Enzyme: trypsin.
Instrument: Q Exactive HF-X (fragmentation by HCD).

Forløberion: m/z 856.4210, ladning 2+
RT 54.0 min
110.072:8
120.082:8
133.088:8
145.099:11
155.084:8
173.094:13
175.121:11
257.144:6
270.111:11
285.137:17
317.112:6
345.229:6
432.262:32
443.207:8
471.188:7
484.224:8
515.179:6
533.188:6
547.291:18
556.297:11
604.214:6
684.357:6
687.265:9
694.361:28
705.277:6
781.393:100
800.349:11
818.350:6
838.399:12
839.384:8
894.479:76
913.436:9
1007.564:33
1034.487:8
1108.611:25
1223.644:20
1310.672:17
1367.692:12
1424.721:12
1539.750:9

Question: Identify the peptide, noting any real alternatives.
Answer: ATN(deam)GGSDTLLSFDSGLR
Conf.: 0.99
Close rivals: none

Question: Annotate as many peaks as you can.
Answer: 781.39 y7 | 894.48 y8 | 1007.56 y9 | 432.26 y4 | 694.36 y6 | 1108.61 y10 | 1223.64 y11 | 547.29 y5 | 1310.67 y12 | 173.09 b2 | 1367.69 y13 | 1424.72 y14 | 175.12 y1 | 270.11 b3-H2O | 145.10 a2 | 800.35 b9-H2O | 687.27 b8-H2O | 913.44 b10-H2O | 1539.75 y15 | 155.08 b2-H2O | 120.08 immonium F | 471.19 b6-H2O | 684.36 y13^2+ | 345.23 y3 | 705.28 b8 | 317.11 internal-N(deam)GGS

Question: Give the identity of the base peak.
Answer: It is y7 at m/z 781.393: the last 7 residues (SFDSGLR), charge 1+.

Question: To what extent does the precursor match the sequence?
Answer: +12.5 ppm, based on a calculated m/z of 856.4103.